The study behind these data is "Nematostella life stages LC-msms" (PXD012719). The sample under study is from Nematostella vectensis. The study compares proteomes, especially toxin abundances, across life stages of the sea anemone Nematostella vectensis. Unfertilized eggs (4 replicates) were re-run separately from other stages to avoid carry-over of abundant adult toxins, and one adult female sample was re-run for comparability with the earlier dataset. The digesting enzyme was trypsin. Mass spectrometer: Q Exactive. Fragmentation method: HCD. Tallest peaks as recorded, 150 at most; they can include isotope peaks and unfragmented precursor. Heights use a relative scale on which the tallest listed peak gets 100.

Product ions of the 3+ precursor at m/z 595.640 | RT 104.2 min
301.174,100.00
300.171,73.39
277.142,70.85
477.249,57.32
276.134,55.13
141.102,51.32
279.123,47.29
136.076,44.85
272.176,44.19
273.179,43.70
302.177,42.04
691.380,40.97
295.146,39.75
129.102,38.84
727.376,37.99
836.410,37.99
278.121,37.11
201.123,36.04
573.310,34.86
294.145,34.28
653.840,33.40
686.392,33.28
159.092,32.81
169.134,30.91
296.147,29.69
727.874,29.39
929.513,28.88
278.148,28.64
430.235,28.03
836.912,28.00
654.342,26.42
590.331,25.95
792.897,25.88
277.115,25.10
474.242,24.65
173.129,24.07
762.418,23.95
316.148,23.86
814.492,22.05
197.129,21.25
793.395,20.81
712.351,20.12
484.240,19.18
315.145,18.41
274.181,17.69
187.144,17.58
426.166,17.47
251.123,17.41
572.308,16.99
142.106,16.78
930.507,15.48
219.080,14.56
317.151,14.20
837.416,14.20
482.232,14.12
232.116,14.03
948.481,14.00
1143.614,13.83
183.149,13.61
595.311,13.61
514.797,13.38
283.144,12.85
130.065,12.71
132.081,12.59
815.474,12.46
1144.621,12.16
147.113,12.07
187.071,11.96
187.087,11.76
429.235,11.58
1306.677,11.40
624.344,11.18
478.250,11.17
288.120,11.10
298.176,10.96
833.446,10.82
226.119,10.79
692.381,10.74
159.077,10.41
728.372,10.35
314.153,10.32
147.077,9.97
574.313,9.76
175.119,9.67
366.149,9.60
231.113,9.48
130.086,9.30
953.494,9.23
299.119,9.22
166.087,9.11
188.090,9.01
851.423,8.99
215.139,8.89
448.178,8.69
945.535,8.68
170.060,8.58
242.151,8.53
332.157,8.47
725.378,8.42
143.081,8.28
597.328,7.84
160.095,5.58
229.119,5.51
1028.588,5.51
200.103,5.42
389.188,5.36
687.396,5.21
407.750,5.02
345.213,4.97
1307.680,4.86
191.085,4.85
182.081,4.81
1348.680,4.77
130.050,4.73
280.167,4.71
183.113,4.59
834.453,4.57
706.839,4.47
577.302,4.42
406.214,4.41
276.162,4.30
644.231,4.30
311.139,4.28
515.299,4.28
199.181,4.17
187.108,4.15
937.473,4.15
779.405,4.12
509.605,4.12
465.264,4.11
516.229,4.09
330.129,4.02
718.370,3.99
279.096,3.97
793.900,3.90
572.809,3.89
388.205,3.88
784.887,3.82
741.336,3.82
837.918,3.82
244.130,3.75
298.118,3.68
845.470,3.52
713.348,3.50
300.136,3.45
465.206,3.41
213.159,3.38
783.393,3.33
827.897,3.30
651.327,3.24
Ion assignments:
175.12  y1
474.24  y4
573.31  y5
686.39  y6
814.49  y7
407.75  y7(2+)
929.51  y8
465.26  y8(2+)
1028.59  y9
514.80  y9(2+)
1143.61  y10
572.31  y10(2+)
1306.68  y11
653.84  y11(2+)
727.38  y12(2+)
792.90  y13(2+)
836.41  y14(2+)
201.12  b2
718.37  y12-18(2+)
827.90  y14-17(2+)
183.11  b2-18
314.15  b3-18
173.13  a2
330.13  internal DVD
366.15  internal SMF
426.17  internal FYD
136.08  immonium Y
515.30  y9(2+)+i
572.81  y10(2+)+i
574.31  y5+i
654.34  y11(2+)+i
687.40  y6+i
727.87  y12(2+)+i
728.37  y12(2+)+2i
793.40  y13(2+)+i
793.90  y13(2+)+2i
836.91  y14(2+)+i
837.42  y14(2+)+2i
837.92  y14(2+)+3i
1144.62  y10+i
1307.68  y11+i
Leading candidate: ISMFYDVDKLVNANR (0.99)
PTMs: none
Intensity explained: 28%
Protein's organism: Nematostella vectensis
Measured neutral mass: 1783.898 Da
Residues the ladder does not order: N12-N14